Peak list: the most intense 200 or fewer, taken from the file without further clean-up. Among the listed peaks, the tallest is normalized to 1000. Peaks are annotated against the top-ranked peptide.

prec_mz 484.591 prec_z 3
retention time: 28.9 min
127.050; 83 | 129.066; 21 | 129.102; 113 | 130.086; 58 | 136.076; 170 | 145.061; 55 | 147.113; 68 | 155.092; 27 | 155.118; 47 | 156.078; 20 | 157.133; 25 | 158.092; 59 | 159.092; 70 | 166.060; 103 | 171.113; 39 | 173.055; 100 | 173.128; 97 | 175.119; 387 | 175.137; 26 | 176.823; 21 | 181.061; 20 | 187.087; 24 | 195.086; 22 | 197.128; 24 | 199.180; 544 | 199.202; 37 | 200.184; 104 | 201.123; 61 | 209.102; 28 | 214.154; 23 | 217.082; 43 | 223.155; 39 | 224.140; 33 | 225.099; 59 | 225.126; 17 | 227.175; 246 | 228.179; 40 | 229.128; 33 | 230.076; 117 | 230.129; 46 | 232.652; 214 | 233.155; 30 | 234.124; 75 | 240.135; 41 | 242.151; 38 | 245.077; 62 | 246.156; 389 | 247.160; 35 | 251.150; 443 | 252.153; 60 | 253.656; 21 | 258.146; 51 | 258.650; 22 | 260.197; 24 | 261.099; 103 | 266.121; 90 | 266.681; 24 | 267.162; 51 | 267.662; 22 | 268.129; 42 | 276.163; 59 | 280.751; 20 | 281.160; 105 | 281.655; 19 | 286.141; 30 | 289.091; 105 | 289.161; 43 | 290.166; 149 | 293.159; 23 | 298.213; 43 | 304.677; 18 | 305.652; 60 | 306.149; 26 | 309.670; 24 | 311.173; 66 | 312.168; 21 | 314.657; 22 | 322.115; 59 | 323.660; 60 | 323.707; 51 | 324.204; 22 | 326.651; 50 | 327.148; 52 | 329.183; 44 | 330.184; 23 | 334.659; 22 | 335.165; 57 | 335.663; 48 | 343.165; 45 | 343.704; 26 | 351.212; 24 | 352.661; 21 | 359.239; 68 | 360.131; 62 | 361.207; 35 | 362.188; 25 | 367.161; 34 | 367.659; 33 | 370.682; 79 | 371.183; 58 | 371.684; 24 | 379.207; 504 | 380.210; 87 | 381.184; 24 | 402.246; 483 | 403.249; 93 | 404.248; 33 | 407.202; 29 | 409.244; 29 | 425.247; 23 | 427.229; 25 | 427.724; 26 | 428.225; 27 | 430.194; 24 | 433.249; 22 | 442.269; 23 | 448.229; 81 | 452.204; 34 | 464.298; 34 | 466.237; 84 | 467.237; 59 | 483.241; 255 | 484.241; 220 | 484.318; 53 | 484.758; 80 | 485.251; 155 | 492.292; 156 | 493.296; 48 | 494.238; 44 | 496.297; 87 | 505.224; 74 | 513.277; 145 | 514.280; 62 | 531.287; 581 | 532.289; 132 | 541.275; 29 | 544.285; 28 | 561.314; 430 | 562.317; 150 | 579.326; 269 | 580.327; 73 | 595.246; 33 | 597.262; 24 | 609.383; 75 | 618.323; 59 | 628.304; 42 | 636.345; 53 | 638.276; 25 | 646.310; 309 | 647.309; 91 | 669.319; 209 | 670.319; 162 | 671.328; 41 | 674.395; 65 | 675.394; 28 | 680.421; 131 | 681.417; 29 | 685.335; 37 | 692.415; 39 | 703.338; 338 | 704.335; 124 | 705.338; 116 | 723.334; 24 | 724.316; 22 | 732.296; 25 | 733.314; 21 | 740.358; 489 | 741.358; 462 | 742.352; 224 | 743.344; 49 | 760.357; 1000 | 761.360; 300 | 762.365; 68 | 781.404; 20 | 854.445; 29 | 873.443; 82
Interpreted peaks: y1 (175.119) | y2 (246.156) | y3 (402.246) | y4 (531.287) | y5 (646.310) | y5²⁺ (323.660) | y6 (703.338) | y7 (760.357) | y8 (873.443) | b2 (251.150) | b3 (379.207) | b4 (492.292) | b5 (579.326) | b5²⁺ (290.166) | y1-NH3 (158.092) | y2-NH3 (229.128) | y4-H2O (513.277) | y5-H2O (628.304) | y5-H2O²⁺ (314.657) | y6-H2O²⁺ (343.165) | b5-H2O (561.314) | b5-H2O²⁺ (281.160) | b5-NH3²⁺ (281.655) | b6-H2O (674.395) | a2 (223.155) | a3 (351.212) | a4 (464.298) | internal GD-CO (145.061) | internal LG (171.113) | internal GD (173.055) | internal IS-CO (173.128) | internal IS (201.123) | internal QI-CO (214.154) | internal DE-CO (217.082) | internal GGD (230.076) | internal SLG-H2O (240.135) | internal QI (242.151) | internal DE (245.077) | internal SLG (258.146) | internal EK(+27.99)-H2O (268.129) | internal EK(+27.99) (286.141) | internal QIS-H2O (311.173) | internal QIS (329.183) | internal HQIS (466.237) | y2 isotope (247.160) | b2 isotope (252.153) | b3 isotope (380.210) | y3 isotope (403.249) | b4 isotope (493.296) | y4-H2O isotope (514.280) | y4 isotope (532.289) | b5-H2O isotope (562.317) | b5 isotope (580.327) | y5 isotope (647.309) | b6-H2O isotope (675.394) | y6 isotope (704.335) | y7 isotope (761.360) | y7 2nd isotope (762.365)
Match: IHQISLGGDEK(+27.99)AR, 90%
PTMs: formylation on K11 | Molecular formula: C61H102N20O21 | Calculated mass: 1450.7528 Da | Share of listed intensity explained: 52% | Backbone bonds with an ion: 11 of 12 | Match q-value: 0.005 | From protein: Propionyl CoA carboxylase beta subunit (lpg1827, Q5ZUH1) | Location: 33-45 | Measured neutral mass: 1450.751 Da | Order not shown by the fragments: I1-H2

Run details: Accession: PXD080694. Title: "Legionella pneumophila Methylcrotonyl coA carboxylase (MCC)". Organisms in this study: Legionella pneumophila subsp. pneumophila and Legionella pneumophila subsp. pneumophila str. Philadelphia 1. Protease: trypsin. Acquisition instrument: Orbitrap Exploris 240.